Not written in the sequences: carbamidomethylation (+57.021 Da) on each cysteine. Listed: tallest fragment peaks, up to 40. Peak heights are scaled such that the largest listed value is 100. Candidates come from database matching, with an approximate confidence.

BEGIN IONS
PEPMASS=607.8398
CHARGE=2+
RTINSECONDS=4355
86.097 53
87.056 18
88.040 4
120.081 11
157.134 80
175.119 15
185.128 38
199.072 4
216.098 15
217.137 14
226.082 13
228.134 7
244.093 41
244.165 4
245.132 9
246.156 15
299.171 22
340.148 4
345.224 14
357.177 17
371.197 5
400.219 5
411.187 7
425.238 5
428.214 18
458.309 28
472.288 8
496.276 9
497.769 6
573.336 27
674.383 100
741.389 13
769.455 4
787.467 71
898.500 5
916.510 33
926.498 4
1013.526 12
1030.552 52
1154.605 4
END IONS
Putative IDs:
1) ALNELTDIVAR (almost certain, 99%)
Modified residues: none
Formula: C52H91N15O18
Monoisotopic mass: 1213.6667 Da
Matched intensity: 88%
Bond coverage: 9 of 10
Observed mass: 1213.665 Da
Fragment ions: y1 +R = 175.119; y2 +A = 246.156; y3 +V = 345.224; y4 +I = 458.309; y5 +D = 573.336; y6 +T = 674.383; y7 +L = 787.467; y8 +E = 916.510; y9 +N = 1030.552; b2 +AL = 185.128; b3 +N = 299.171; b4 +E = 428.214; y7-18 = 769.455; y8-18 = 898.500; y9-17 = 1013.526; b4-17 = 411.187; a2 = 157.134; a4 = 400.219; int NE-28 = 216.098; int NE-18 = 226.082; int LN = 228.134; int NE = 244.093; int LNE = 357.177; immonium L/I = 86.097; immonium N = 87.056; immonium D = 88.040

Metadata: Source organism: Methylocystis hydrogenophila. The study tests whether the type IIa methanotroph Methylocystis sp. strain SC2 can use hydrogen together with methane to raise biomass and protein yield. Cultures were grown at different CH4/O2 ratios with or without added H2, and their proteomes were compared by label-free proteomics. Recorded for this sample: strain: SC2; material: cells. The digestion used trypsin. Which instrument? Q Exactive.